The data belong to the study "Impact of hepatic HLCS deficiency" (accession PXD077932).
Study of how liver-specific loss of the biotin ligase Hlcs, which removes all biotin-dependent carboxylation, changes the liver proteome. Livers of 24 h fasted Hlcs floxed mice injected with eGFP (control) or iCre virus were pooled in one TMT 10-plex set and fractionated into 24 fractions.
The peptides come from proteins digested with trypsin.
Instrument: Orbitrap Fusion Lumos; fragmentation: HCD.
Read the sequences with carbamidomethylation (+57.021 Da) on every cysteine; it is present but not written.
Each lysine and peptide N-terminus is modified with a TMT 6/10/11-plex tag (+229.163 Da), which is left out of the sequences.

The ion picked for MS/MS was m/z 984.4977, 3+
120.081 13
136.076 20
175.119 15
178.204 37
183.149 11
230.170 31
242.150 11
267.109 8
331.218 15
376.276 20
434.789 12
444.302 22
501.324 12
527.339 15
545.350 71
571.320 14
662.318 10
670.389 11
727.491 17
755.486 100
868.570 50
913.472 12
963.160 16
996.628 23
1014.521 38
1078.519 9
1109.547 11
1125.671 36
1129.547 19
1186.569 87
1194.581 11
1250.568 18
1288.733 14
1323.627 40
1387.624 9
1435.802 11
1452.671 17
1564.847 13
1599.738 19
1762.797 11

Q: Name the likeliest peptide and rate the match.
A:
1. TLTPIIQEYFEHGDTNEVAEM[+15.9949]LR (confidence 99%)

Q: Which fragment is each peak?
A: y1 (175.119); y9 (1078.519); y11 (1250.568); y12 (1387.624); b1 (331.218); b2 (444.302); b3 (545.350); b5 (755.486); b6 (868.570); b7 (996.628); b8 (1125.671); b9 (1288.733); b10 (1435.802); b11 (1564.847); b17++ (1109.547); y5-CH4SO (571.320); y6-CH4SO (670.389); y8-CH4SO (913.472); y9-CH4SO (1014.521); y10-CH4SO (1129.547); y11-CH4SO (1186.569); y13-CH4SO (1452.671); y14-CH4SO (1599.738); y15-CH4SO (1762.797); b3-H2O (527.339); b21-H2O++ (1323.627); a5 (727.491); precursor-CH4SO+++ (963.160); internal-IQ (242.150); internal-EH (267.109); imm F (120.081); imm Y (136.076); cleaved tag (230.170)

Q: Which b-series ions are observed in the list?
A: b1, b2, b3, b5, b6, b7, b8, b9, b10, b11 and b17.